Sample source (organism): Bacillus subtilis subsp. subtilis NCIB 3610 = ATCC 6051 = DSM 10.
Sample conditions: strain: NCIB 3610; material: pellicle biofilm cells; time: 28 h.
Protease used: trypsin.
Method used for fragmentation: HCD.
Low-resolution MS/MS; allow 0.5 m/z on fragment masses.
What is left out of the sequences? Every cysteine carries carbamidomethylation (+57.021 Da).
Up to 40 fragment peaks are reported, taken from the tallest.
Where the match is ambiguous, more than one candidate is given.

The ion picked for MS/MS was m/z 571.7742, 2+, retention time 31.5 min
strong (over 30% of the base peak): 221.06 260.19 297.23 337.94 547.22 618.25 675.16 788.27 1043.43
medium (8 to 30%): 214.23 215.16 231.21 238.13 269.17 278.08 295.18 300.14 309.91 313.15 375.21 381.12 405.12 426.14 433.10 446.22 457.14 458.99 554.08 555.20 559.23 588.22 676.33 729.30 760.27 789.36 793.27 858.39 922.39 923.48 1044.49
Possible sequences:
- GYESM[+15.9949]LADIK (prob. 0.90)
Intensity explained: 21% | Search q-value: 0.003 | Organism: Bacillus subtilis | Order taken from the database: G1-Y2, S4-M5, I9-K10
Fragment matches: 260.19 [y2], 375.21 [y3], 446.22 [y4], 559.23 [y5], 793.27 [y7], 922.39 [y8], 221.06 [b2], 923.48 [y8 iso1]